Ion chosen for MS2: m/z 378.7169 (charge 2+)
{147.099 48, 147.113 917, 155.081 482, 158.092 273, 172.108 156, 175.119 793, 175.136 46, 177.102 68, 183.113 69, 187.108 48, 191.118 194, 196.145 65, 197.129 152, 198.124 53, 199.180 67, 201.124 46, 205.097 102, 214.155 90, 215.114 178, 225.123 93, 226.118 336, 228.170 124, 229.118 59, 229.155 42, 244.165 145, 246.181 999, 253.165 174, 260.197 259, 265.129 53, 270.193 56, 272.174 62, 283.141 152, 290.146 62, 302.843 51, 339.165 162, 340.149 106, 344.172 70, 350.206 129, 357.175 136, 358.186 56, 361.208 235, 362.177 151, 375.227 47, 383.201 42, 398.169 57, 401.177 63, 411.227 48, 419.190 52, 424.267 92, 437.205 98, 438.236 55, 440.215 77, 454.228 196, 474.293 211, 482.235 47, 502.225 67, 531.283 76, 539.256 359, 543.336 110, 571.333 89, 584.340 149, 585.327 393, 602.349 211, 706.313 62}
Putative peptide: GPQIDVK
Conf.: very likely, 90%
Chemical formula: C33H57N9O11; Calculated mass: 755.4178 Da; Error: +2.0 ppm; Matched intensity: 44%; Observed mass: 755.419 Da; Order taken from the database: none
Peaks accounted for: 147.113 y(1) | 155.081 b(2) | 228.170 y(2)-H2O | 229.155 y(2)-NH3 | 246.181 y(2) | 265.129 b(3)-H2O | 283.141 b(3) | 350.206 y(6)++ | 357.175 QID internal | 361.208 y(3) | 454.228 PQID internal | 474.293 y(4) | 584.340 y(5)-H2O | 585.327 y(5)-NH3 | 602.349 y(5)

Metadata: The sample derives from Homo sapiens. The protein sample was treated with trypsin for digestion. Data were collected with HCD fragmentation on Q Exactive HF.